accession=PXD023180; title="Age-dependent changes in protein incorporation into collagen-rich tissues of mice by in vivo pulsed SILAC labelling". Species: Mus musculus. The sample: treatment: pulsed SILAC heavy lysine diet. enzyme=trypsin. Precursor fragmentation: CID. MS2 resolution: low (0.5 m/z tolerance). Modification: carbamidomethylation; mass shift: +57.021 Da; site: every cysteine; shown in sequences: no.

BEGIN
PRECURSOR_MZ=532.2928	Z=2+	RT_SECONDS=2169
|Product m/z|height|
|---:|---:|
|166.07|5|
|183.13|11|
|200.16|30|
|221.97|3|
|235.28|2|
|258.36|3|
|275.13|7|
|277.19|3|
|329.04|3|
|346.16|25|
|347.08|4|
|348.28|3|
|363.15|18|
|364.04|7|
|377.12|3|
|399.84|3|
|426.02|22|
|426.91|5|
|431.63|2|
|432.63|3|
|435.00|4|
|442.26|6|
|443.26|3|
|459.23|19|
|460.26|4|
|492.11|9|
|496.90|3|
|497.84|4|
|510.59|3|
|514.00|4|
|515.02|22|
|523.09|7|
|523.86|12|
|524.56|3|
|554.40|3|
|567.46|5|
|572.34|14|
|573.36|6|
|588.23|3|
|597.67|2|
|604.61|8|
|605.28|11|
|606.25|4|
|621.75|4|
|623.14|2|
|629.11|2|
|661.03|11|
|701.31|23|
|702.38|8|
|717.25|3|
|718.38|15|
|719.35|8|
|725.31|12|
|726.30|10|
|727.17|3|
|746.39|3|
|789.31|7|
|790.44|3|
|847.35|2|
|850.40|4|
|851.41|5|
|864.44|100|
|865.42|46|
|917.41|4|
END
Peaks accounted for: 183.13 -> b2-NH3 | 200.16 -> b2 | 275.13 -> y2 | 346.16 -> y3 | 363.15 -> b3 | 442.26 -> y4-NH3 | 459.23 -> y4 | 460.26 -> y4 isotope | 492.11 -> b4 | 572.34 -> y5 | 573.36 -> y5 isotope | 588.23 -> b5-NH3 | 605.28 -> b5 | 606.25 -> b5 isotope | 701.31 -> y6 or b6-NH3 | 718.38 -> b6 | 719.35 -> b6 isotope | 789.31 -> b7 | 790.44 -> b7 isotope | 864.44 -> y7 | 865.42 -> y7 isotope | 917.41 -> b8
Hits:
  AQYELIAQK: tentative
  AQYEIIAQK: tentative
Leucine and isoleucine cannot be told apart here.
Measured neutral mass: 1062.571 Da